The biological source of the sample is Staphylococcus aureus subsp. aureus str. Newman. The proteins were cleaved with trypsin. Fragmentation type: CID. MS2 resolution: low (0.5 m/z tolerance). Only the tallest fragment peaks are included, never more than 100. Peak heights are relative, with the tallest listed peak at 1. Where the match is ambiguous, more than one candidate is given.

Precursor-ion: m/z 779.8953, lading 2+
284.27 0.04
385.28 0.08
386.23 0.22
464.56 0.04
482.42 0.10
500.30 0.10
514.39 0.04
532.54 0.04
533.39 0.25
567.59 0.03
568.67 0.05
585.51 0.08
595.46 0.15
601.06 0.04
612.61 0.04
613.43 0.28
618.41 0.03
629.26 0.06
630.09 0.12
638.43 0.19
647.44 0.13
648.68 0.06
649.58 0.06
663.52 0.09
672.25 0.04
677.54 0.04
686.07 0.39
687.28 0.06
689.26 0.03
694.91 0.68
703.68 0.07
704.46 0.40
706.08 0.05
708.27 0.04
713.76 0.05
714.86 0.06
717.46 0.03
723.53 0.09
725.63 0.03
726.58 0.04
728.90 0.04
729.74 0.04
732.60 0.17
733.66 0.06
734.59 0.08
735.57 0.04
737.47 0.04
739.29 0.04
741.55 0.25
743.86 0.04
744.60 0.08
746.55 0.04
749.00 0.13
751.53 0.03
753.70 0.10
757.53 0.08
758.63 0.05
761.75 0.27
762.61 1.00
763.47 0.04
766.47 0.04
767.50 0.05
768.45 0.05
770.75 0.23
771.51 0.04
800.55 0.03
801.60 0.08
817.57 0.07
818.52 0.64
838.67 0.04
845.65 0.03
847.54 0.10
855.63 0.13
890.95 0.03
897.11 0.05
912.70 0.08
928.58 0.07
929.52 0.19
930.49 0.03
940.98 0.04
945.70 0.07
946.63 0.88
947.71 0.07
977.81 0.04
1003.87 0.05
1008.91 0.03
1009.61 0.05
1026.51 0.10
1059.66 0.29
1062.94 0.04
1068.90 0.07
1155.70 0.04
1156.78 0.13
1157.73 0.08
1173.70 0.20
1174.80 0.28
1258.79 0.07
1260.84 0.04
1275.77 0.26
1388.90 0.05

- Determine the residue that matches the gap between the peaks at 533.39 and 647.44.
  The step is 114.05; asparagine (N) has residue mass 114.04 and matches it.

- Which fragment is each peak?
  386.23 [y3 +SNR(+10.01)], 533.39 [y4 +F], 647.44 [y5 +N], 704.46 [y6 +G], 818.52 [y7 +N], 946.63 [y8 +Q], 1059.66 [y9 +I], 1174.80 [y10 +D], 1275.77 [y11 +T], 638.43 [y11 2+], 1388.90 [y12 +L], 694.91 [y12 2+], 744.60 [y13 2+ +V], 284.27 [b3 +AVL], 385.28 [b4 +T], 500.30 [b5 +D], 613.43 [b6 +I], 741.55 [b7 +Q], 855.63 [b8 +N], 912.70 [b9 +G], 1026.51 [b10 +N], 1173.70 [b11 +F], 1260.84 [b12 +S], 800.55 [y7-H2O], 928.58 [y8-H2O], 929.52 [y8-NH3], 1258.79 [y11-NH3], 686.07 [y12-H2O 2+], 482.42 [b5-H2O], 595.46 [b6-H2O], 723.53 [b7-H2O], 1009.61 [b10-NH3], 1155.70 [b11-H2O], 585.51 [a6], 930.49 [y8-NH3 isotope], 947.71 [y8 isotope]

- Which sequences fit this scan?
  AVLTDIQNGNFSNR(+10.01)
How sure: very high

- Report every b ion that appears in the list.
  b3, b4, b5, b6, b7, b8, b9, b10, b11 and b12.

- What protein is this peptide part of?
  Ketol-acid reductoisomerase (NADP(+)) (ilvC, A6QIQ2), residues 276 to 289.

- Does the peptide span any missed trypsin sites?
  Zero.

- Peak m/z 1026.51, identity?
  m/z 1026.51 is due to b10, that is, the first 10 residues (AVLTDIQNGN), charge 1+.